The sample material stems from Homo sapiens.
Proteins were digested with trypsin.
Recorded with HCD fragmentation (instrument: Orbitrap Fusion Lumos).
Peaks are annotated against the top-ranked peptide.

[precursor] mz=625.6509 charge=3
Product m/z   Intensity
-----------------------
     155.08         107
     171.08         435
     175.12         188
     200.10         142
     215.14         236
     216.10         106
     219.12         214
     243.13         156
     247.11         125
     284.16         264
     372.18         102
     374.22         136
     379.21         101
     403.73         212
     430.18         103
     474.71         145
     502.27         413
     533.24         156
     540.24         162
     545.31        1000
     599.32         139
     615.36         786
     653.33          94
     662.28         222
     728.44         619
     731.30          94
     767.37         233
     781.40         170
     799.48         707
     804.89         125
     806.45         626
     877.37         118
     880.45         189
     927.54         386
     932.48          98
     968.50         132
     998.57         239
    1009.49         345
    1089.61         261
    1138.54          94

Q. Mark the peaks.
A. 175.12 [y1 +R]; 374.22 [y3 +QA]; 502.27 [y4 +Q]; 615.36 [y5 +L]; 728.44 [y6 +I]; 799.48 [y7 +A]; 927.54 [y8 +Q]; 998.57 [y9 +A]; 247.11 [b2 +M(+15.99)V]; 533.24 [b5 +SAQ]; 662.28 [b6 +E]; 877.37 [b8 +SQ]; 731.30 [b7-H2O]; 219.12 [a2]; 200.10 [internal-AQ]; 216.10 [internal-SQ]

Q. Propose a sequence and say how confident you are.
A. M(+15.99)VSAQESQAQAILQQAR - firm, 99%

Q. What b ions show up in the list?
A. b2, b5, b6 and b8.

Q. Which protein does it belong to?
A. Collagen alpha-1(V) chain (COL5A1, P20908), residues 538 to 554.

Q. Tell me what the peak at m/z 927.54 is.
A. That peak, m/z 927.54, is y8: the last 8 residues (QAILQQAR), charge 1+.

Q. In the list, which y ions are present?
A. y1, y3, y4, y5, y6, y7, y8 and y9.